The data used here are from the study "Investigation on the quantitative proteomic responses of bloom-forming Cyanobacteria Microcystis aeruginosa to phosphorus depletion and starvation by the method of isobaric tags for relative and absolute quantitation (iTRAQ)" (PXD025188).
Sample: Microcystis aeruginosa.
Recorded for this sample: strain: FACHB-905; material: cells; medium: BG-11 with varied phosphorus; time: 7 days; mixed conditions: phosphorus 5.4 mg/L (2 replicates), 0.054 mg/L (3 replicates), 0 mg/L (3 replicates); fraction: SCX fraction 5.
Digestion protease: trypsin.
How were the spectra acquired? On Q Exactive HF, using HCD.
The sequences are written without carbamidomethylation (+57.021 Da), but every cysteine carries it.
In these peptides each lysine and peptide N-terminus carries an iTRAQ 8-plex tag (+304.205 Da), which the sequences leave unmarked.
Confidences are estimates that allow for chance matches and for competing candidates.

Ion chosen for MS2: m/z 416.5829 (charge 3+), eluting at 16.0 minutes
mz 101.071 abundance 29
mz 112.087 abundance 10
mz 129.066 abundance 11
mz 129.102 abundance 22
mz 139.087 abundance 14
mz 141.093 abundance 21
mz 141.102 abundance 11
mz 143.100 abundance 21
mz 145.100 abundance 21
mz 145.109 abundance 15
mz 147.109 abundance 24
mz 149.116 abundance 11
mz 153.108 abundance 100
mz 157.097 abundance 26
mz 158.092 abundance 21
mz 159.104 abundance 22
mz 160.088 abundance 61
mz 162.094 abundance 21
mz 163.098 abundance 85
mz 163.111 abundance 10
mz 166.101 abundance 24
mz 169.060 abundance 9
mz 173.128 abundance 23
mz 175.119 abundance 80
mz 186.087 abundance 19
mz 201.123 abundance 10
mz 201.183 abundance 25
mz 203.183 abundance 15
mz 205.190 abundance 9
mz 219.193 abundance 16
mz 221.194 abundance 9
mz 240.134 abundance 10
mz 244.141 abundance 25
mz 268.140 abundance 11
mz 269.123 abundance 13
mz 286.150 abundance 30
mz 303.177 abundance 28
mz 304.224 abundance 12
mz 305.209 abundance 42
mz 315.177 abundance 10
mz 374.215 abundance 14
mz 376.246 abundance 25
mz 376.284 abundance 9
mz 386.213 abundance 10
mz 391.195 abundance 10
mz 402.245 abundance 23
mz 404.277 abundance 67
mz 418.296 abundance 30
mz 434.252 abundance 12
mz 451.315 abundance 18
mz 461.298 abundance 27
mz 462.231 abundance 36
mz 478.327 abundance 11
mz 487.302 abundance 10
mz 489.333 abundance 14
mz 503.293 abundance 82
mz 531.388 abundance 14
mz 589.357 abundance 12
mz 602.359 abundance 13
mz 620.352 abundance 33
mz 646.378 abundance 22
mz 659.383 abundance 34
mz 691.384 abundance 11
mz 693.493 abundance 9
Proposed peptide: VGQGVTVQR
Confidence: very strong, 99%
Next best: none in contention
Molecular formula: C46[13C]7H94N17[15N]O16
Bonds covered: 8 of 8
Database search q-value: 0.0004
From protein: Phycobiliprotein ApcE (apcE, B0JW16)
Residues: 715-723
Organism: Microcystis aeruginosa
Observed mass: 1246.727 Da
Fragment ions: Q immonium (101.071), R-NH3 immonium (112.087), y1-NH3 (158.092), y1 (175.119), y2-NH3 (286.150), y2 (303.177), cleaved tag (305.209), a1 (376.284), y3 (402.245), b1 (404.277), b2 (461.298), y4 (503.293), b3 (589.357), y5 (602.359), b4 (646.378), y6 (659.383)